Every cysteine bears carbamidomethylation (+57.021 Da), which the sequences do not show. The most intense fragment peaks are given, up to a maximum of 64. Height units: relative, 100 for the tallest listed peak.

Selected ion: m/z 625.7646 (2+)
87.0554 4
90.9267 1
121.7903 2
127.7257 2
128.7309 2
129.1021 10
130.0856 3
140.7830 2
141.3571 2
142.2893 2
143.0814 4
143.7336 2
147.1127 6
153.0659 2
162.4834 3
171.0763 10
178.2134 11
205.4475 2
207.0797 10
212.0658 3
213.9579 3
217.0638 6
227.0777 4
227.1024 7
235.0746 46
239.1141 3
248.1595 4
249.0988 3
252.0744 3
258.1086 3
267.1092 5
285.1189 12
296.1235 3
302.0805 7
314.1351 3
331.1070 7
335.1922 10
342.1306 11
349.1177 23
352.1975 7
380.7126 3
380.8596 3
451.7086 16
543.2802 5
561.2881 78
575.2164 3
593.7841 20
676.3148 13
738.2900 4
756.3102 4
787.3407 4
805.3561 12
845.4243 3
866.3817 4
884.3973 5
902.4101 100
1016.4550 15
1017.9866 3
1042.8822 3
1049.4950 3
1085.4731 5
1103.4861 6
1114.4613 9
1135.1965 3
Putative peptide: M(ox)SNPEDPESTK 99%
Chemical formula: C49H79N13O23S
Calculated mass: 1249.5132 Da
Observed mass: 1249.515 Da
Peak assignments:
87.0554 4 imm. N
90.9267 1 none
121.7903 2 none
127.7257 2 none
128.7309 2 none
129.1021 10 y(1)-H2O
130.0856 3 y(1)-NH3
140.7830 2 none
141.3571 2 none
142.2893 2 none
143.0814 4 none
143.7336 2 none
147.1127 6 y(1)
153.0659 2 none
162.4834 3 none
171.0763 10 b(2)-CH4SO
178.2134 11 none
205.4475 2 none
207.0797 10 a(2)
212.0658 3 none
213.9579 3 none
217.0638 6 b(2)-H2O
227.0777 4 none
227.1024 7 int. PE
235.0746 46 b(2)
239.1141 3 none
248.1595 4 y(2)
249.0988 3 none
252.0744 3 none
258.1086 3 none
267.1092 5 none
285.1189 12 b(3)-CH4SO
296.1235 3 int. PES-H2O
302.0805 7 none
314.1351 3 int. PES
331.1070 7 b(3)-H2O
335.1922 10 y(3)
342.1306 11 int. PED
349.1177 23 b(3)
352.1975 7 none
380.7126 3 none
380.8596 3 none
451.7086 16 y(8)²⁺
543.2802 5 y(5)-H2O
561.2881 78 y(5)
575.2164 3 b(5)
593.7841 20 none
676.3148 13 y(6)
738.2900 4 none
756.3102 4 none
787.3407 4 y(7)-H2O
805.3561 12 y(7)
845.4243 3 none
866.3817 4 none
884.3973 5 y(8)-H2O
902.4101 100 y(8)
1016.4550 15 y(9)
1017.9866 3 none
1042.8822 3 none
1049.4950 3 none
1085.4731 5 y(10)-H2O
1103.4861 6 y(10)
1114.4613 9 none
1135.1965 3 none

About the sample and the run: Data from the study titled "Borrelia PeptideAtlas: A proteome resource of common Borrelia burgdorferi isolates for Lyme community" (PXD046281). The sample was sourced from Borreliella burgdorferi. Conditions of this sample: run type: fraction series; strain: B31-5A4; extract: total proteome, high pH reversed-phase fractionation; fraction: fraction 3.